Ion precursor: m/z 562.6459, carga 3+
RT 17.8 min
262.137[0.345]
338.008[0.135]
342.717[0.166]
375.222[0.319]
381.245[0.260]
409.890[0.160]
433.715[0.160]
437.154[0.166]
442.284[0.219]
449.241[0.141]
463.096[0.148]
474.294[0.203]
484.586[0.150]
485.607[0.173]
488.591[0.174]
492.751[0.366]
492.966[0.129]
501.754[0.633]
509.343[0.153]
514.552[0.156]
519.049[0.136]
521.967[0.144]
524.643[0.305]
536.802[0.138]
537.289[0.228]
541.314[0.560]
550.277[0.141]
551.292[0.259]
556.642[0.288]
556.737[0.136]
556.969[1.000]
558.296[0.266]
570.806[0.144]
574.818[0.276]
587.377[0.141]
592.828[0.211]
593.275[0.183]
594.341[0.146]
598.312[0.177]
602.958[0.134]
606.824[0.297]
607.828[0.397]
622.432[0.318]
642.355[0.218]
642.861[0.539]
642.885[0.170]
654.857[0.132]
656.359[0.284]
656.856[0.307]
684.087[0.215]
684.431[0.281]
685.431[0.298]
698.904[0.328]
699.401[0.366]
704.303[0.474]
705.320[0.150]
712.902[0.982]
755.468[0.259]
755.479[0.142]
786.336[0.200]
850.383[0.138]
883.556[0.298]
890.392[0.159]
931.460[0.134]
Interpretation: KDM[Oxidation]ANQVKAPLVLKD
Confidence: 99%
Theoretical neutral mass: 1684.9182 Da | Explained intensity: 49% | Backbone bonds with an ion: 8 of 14 | Organism: Mus musculus | Precursor neutral mass: 1684.916 Da | Residues the ladder does not order: K1-Q6, K14-D15
Peaks accounted for:
262.137[0.345] "y2+"
338.008[0.135] "?"
342.717[0.166] "y6++"
375.222[0.319] "y3+"
381.245[0.260] "?"
409.890[0.160] "?"
433.715[0.160] "?"
437.154[0.166] "?"
442.284[0.219] "y8++"
449.241[0.141] "?"
463.096[0.148] "?"
474.294[0.203] "y4+"
484.586[0.150] "?"
485.607[0.173] "?"
488.591[0.174] "?"
492.751[0.366] "b9-H2O++"
492.966[0.129] "?"
501.754[0.633] "b9++"
509.343[0.153] "?"
514.552[0.156] "?"
519.049[0.136] "?"
521.967[0.144] "?"
524.643[0.305] "?"
536.802[0.138] "?"
537.289[0.228] "?"
541.314[0.560] "precursor-CH4SO+++"
550.277[0.141] "b10++"
551.292[0.259] "?"
556.642[0.288] "precursor-H2O+++"
556.737[0.136] "?"
556.969[1.000] "precursor-NH3+++"
558.296[0.266] "?"
570.806[0.144] "?"
574.818[0.276] "?"
587.377[0.141] "y5+"
592.828[0.211] "?"
593.275[0.183] "?"
594.341[0.146] "?"
598.312[0.177] "b11-NH3++"
602.958[0.134] "?"
606.824[0.297] "b11++"
607.828[0.397] "?"
622.432[0.318] "?"
642.355[0.218] "?"
642.861[0.539] "?"
642.885[0.170] "?"
654.857[0.132] "?"
656.359[0.284] "b12++"
656.856[0.307] "b12++ iso1"
684.087[0.215] "?"
684.431[0.281] "y6+"
685.431[0.298] "?"
698.904[0.328] "?"
699.401[0.366] "?"
704.303[0.474] "b6+"
705.320[0.150] "?"
712.902[0.982] "b13++"
755.468[0.259] "y7+"
755.479[0.142] "?"
786.336[0.200] "b7-NH3+"
850.383[0.138] "?"
883.556[0.298] "y8+"
890.392[0.159] "?"
931.460[0.134] "b8+"

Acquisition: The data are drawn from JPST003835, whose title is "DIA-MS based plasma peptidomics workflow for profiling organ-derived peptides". The sample was prepared from Mus musculus. Recorded for this sample: material: muscle; extract: endogenous peptide extract. Peptides analyzed as is, no protease digest. Tandem mass spectra were obtained on timsTOF HT.